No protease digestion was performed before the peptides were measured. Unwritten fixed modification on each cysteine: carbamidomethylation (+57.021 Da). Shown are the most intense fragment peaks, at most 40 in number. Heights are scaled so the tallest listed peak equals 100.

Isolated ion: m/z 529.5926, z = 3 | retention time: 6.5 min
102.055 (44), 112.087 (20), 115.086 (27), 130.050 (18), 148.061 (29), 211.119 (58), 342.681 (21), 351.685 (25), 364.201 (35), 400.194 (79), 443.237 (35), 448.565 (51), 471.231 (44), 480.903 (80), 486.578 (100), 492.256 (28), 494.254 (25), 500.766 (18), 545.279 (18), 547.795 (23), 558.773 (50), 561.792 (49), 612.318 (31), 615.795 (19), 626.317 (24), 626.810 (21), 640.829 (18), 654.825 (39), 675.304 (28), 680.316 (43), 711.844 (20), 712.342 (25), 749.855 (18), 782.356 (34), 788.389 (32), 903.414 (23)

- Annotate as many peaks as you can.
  {"y1 +E": 148.061, "y6": 675.304, "y7 +L": 788.389, "y8 +D": 903.414, "y10 2+ +GR": 558.773, "y12 2+ +NE": 680.316, "b4": 471.231, "b6 2+ +GR": 342.681, "b7 2+ +D": 400.194, "b9 2+ +LA": 492.256, "y1-H2O": 130.050, "y13-NH3 2+": 749.855, "b2-NH3": 211.119, "b7-NH3": 782.356, "b10-NH3 2+": 561.792, "b11-NH3 2+": 626.317, "b12-NH3 2+": 654.825, "b13-NH3 2+": 711.844, "a4": 443.237, "imm(E)": 102.055, "imm(R-NH3)": 112.087, "b13-NH3 2+ 13C": 712.342}

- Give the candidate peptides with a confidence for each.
  ARNEGRDLAREGNE, 99%

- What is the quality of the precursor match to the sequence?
  Against the calculated m/z of 529.5925, the error is +0.2 ppm.

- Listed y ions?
  y1, y6, y7, y8, y10 and y12.

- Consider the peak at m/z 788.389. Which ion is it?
  The peak at m/z 788.389 is y7: the last 7 residues (LAREGNE), charge 1+.

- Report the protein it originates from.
  Ribulose bisphosphate carboxylase large chain (rbcL, P04991, Medicago sativa), residues 430 to 443 (other genes whose proteins hold it: 7).